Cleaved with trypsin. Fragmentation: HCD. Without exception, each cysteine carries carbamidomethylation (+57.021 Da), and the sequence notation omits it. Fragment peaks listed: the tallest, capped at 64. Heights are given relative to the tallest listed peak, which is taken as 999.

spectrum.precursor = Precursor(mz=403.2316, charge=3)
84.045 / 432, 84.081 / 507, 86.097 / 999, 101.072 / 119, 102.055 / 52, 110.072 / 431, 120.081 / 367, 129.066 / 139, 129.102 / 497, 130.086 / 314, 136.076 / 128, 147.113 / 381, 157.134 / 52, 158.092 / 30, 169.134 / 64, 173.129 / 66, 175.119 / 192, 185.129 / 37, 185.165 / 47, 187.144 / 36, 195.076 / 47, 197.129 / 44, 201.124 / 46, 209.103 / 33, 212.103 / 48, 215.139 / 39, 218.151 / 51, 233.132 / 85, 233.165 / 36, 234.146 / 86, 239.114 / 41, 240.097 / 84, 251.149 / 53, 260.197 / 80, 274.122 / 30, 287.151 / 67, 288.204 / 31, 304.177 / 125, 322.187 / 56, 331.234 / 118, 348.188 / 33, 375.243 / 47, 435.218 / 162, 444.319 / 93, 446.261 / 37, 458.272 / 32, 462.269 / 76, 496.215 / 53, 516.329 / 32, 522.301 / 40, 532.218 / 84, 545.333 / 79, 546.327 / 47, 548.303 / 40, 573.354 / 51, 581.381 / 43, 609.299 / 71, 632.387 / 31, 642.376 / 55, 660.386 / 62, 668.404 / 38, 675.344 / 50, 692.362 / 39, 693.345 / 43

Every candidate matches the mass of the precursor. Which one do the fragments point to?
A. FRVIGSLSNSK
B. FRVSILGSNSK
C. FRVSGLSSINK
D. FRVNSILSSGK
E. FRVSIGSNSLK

Option A.

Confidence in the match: 99%
Labelled peaks: imm. K-NH3 = 84.081 | imm. L/I = 86.097 | imm. F = 120.081 | y1-H2O = 129.102 | y1-NH3 = 130.086 | y1 = 147.113 | SL-CO internal = 173.129 | SL internal = 201.124 | y2 = 234.146 | b2-NH3 = 287.151 | b2 = 304.177 | b6-NH3^2+ = 322.187 | y3 = 348.188 | a3 = 375.243 | y4 = 435.218 | b4 = 516.329 | y10-NH3^2+ = 522.301 | y5 = 548.303 | b5 = 573.354 | a6 = 632.387 | b6-H2O = 642.376 | b6 = 660.386 | y7 = 692.362